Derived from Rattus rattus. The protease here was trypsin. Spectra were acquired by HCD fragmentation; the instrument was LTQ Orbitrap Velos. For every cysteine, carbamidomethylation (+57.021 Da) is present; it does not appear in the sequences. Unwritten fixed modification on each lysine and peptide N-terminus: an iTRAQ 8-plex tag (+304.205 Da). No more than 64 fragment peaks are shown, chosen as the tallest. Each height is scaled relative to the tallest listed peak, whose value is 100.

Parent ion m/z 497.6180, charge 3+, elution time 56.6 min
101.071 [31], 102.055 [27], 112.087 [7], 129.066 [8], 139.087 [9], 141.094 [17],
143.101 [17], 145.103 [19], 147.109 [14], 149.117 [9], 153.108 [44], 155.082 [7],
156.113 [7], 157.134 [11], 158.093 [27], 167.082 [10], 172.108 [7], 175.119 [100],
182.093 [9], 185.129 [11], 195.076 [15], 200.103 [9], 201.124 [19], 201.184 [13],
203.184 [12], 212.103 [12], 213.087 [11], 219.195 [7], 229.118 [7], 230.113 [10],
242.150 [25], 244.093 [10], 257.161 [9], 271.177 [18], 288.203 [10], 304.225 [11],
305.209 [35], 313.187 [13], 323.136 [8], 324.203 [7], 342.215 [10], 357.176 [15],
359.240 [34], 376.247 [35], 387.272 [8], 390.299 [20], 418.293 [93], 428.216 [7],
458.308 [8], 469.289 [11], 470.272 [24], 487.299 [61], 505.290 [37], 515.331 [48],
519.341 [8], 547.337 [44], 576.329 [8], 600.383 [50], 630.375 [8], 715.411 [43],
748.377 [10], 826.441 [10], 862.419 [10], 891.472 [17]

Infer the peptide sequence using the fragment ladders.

The 3+ precursor ion, m/z 497.6180, has neutral mass 1489.832 Da.

Starting from water plus a proton (19.018), the y series reads from the C-terminus:
y1 175.119: +156.101 = R
y2 288.203: +113.084 = L/I
y3 359.240: +71.037 = A
y4 487.299: +128.059 = Q
y5 600.383: +113.084 = L/I
y6 715.411: +115.028 = D
MH+ - last y ion: 775.43 = an unassigned stretch

Take a proton (1.007) as the start and read the b series from the N-terminus:
b1 418.293: +417.286 = L/I with the terminal +304.21
b2 547.337: +129.044 = E
b ion 891.472: +344.135 = an unassigned stretch

From b 547.337, y 715.411 and the neutral mass: 229.10 = a mass that would fit Q + T

Reading, N- to C-terminus: LE{229.10}DLQALR (unresolved stretches are given as masses). Each L may be isoleucine.

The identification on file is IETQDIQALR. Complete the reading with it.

Gap 229.10 -> TQ (229.106)
Peptide mass: 1489.841 Da (calculated).

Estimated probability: 0.99
Ions assigned:
Q immonium: 101.071
E immonium: 102.055
R-NH3 immonium: 112.087
int(AL-CO): 157.134
y1-NH3: 158.093
int(QA-CO): 172.108
y1: 175.119
int(AL): 185.129
int(QA): 200.103
int(DI-CO): 201.124
int(TQ-H2O): 212.103
int(DI): 229.118
int(TQ): 230.113
int(IQ): 242.150
int(QD): 244.093
y2-NH3: 271.177
y2: 288.203
cleaved tag: 305.209
int(IQA): 313.187
y3-NH3: 342.215
int(QDI): 357.176
y3: 359.240
a1: 390.299
b1: 418.293
int(DIQA): 428.216
y4-H2O: 469.289
y4-NH3: 470.272
y4: 487.299
a2: 519.341
b2: 547.337
y5: 600.383
b3-H2O: 630.375
y6: 715.411
y7-NH3: 826.441
b5: 891.472
Probable co-eluting peptide: AEAGDNLGALVR (3+), giving y3 387.272, y4 458.308, b2 505.290, y5 515.331, b3 576.329, b5 748.377, b6 862.419